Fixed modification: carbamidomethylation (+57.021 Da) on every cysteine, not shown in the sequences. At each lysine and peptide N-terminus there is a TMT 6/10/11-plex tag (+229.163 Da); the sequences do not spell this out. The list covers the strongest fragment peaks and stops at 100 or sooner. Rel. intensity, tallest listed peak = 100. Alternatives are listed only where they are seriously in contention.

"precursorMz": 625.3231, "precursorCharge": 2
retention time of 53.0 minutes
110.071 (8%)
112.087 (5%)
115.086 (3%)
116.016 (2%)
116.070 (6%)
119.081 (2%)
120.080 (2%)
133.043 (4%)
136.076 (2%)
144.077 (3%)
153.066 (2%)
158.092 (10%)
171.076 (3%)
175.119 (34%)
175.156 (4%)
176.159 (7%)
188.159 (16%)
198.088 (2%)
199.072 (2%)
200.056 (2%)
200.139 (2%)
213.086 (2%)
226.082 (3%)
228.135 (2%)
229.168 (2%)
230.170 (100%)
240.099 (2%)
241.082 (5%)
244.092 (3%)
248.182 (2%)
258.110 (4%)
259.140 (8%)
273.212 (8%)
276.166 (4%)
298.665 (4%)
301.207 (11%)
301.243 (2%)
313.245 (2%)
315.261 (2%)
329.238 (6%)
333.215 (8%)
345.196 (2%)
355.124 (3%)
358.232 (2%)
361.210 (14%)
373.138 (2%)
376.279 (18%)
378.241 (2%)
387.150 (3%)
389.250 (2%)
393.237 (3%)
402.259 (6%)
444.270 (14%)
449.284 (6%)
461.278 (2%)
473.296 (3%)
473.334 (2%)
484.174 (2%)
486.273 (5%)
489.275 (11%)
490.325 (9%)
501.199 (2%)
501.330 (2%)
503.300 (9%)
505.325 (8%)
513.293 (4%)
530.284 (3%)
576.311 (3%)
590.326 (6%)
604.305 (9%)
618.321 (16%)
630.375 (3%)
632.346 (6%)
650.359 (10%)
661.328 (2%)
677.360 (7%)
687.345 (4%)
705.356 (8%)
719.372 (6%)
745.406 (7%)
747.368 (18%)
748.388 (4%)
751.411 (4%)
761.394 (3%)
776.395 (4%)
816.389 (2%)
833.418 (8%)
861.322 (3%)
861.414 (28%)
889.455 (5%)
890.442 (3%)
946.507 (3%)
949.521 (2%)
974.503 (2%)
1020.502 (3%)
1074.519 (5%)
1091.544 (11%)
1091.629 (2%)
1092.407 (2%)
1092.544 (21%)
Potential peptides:
#1 MQEENITR 0.99
PTMs: only the fixed ones | Monoisotopic mass: 1248.6335 Da | Explained intensity: 32% | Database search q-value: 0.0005 | Taxon: Homo sapiens | Measured neutral mass: 1248.632 Da
Ion assignments:
- y1+, 175.119
- b5+, 861.414
- b4+, 747.368
- b3+, 618.321
- b1+, 361.210
- b2+, 489.275
- y1-NH3+, 158.092
- y4+, 503.300
- a5+, 833.418
- a1+, 333.215
- y2-NH3+, 259.140
- a3+, 590.326
- a4+, 719.372
- y5+, 632.346
- y7+, 889.455
- y4-NH3+, 486.273
- Imm-R-NH3, 112.087
- y2+, 276.166
- y6+, 761.394
- y3+, 389.250
- b6+, 974.503
- EEN internal, 373.138
- QEEN internal, 501.199
- a2+, 461.278

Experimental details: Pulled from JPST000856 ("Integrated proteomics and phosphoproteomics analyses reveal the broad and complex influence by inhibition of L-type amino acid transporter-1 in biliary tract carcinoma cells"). Organism: Homo sapiens. Cells treated with JPH203 for 1 day; proteins digested, TMT-labelled, phosphopeptides enriched by immobilized metal affinity chromatography (IMAC) or whole proteome analysed; fractionated; LC-MS/MS on Q Exactive with MS2-based TMT quantitation. The sample: strain: KKU-213; material: biliary tract cancer cells; extract: whole proteome. Digest: trypsin. Instrument of acquisition: Q Exactive.